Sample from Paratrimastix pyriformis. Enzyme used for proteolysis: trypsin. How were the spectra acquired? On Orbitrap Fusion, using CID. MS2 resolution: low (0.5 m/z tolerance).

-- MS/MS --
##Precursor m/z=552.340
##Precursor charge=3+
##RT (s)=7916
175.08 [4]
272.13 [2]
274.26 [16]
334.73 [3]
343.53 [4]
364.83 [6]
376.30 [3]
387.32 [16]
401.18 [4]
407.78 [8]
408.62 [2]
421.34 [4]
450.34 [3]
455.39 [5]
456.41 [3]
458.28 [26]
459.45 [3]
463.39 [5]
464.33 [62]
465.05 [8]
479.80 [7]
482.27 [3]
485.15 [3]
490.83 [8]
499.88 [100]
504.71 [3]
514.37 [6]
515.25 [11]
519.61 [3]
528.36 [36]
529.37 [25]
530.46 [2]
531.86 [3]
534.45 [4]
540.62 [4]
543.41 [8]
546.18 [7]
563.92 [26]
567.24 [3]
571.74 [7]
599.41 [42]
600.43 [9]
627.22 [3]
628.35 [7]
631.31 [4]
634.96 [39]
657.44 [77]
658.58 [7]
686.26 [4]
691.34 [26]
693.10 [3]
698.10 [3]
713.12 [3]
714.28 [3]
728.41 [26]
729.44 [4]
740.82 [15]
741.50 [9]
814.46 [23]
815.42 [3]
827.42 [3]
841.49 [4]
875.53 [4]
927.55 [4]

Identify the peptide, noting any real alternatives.
(tmt)-LLTEQLAGAAALVR, 99%

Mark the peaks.
y1 175.08
y2 274.26
y8(2+) 364.83
y3 387.32
y9(2+) 421.34
y4 458.28
y4 isotope 459.45
b6(2+) 464.33
b7(2+) 499.88
b8(2+) 528.36
b9(2+) 563.92
b10(2+) 599.41
b11(2+) 634.96
y7 657.44
y7 isotope 658.58
b12(2+) 691.34
y8 728.41
y8 isotope 729.44
b13(2+) 740.82
b5 814.46
b5 isotope 815.42
y9 841.49
b6 927.55